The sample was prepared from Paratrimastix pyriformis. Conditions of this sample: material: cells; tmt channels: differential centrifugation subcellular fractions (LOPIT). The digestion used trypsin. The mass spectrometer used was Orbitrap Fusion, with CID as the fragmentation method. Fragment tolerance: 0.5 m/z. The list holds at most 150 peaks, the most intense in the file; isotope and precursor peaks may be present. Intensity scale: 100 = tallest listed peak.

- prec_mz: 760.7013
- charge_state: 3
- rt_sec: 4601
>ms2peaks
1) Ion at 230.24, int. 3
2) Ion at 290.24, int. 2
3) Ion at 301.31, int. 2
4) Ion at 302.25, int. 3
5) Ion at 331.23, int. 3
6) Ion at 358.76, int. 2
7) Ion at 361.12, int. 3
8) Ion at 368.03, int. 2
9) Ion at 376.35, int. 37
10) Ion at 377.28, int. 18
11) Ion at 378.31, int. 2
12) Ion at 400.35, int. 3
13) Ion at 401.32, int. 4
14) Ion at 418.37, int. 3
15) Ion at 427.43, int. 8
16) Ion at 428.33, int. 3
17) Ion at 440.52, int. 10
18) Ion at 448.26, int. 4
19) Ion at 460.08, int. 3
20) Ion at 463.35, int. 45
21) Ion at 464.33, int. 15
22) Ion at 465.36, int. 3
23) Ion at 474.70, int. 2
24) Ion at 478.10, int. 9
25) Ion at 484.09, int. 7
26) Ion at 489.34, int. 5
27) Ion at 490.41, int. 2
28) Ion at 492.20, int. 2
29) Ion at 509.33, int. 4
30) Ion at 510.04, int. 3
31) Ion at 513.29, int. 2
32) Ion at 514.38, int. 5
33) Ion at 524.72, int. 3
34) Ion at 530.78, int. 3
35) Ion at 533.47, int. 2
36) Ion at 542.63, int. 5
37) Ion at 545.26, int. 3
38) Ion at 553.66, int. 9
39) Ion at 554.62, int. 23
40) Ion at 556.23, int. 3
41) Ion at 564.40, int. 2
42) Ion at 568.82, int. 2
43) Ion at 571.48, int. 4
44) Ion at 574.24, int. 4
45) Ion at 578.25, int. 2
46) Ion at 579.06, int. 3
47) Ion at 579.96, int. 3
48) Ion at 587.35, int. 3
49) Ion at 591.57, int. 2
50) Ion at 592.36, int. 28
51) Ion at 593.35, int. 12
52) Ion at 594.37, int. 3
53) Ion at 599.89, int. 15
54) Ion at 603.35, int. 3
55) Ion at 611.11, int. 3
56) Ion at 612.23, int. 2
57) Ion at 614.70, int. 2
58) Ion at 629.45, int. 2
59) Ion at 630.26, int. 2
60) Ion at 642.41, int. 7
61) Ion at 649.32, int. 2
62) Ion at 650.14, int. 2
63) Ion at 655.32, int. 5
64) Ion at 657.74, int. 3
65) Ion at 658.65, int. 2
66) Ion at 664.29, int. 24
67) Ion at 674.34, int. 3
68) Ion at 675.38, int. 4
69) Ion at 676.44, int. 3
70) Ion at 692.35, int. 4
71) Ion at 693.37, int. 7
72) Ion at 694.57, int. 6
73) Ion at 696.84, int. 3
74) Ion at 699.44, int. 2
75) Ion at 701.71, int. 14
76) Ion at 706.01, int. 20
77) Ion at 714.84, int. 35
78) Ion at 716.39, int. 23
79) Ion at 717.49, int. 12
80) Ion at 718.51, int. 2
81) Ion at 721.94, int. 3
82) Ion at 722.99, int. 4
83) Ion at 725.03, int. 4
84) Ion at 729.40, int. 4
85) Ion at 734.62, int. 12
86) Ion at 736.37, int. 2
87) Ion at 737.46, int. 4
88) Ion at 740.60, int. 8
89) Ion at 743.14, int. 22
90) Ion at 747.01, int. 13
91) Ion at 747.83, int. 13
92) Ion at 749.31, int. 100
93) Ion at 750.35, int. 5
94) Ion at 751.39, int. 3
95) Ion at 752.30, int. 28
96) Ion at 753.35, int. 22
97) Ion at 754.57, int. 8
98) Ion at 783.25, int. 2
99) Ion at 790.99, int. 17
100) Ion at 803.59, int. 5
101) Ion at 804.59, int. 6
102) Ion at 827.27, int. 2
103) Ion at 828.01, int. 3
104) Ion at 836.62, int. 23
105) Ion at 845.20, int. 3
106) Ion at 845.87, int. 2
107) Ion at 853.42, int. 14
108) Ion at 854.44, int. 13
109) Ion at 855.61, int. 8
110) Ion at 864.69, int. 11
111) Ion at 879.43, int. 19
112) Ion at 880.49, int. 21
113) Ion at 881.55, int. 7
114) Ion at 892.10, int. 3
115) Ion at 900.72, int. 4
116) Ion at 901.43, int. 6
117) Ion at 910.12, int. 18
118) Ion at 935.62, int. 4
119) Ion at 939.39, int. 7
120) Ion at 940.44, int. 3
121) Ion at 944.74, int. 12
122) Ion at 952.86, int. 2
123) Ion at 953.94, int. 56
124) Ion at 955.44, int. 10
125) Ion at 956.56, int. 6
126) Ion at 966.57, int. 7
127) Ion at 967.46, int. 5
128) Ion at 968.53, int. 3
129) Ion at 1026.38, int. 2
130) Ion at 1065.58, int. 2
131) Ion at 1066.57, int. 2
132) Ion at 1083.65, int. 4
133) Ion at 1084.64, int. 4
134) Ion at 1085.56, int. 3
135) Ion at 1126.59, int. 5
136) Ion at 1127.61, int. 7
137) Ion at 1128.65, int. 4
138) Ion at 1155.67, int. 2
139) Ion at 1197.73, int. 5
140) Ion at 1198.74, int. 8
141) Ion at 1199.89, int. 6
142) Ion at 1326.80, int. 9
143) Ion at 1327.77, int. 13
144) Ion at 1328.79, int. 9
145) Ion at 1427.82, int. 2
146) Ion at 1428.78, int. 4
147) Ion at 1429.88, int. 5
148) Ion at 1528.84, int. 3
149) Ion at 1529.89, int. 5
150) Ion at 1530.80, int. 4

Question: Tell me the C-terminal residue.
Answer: Lysine, symbol K.

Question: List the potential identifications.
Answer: [+229.1629]-TSAGGLYSC[+57.0215]AETTC[+57.0215]ESK[+229.1629]
Confidence: confident, 99%

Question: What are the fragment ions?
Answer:
y2 463.35
y1 376.35
b12++ 714.84
y4 752.30
y3 592.36
b11++ 664.29
b6 716.39
b7 879.43
y2 13C 464.33
y5 853.42
y10++ 701.71
y3 13C 593.35
b6 13C 717.49
y5++ 427.43
b3 489.34
b9 1126.59
b5 603.35
b1 331.23
b3 13C 490.41

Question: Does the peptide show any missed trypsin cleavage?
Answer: No site was missed.

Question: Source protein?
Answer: Uncharacterized protein (PAPYR_5575, A0ABQ8UHA3), residues 227 to 243.

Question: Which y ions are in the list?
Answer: y1, y2, y3, y4, y5 and y10.

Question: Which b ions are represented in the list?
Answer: b1, b3, b5, b6, b7, b9, b11 and b12.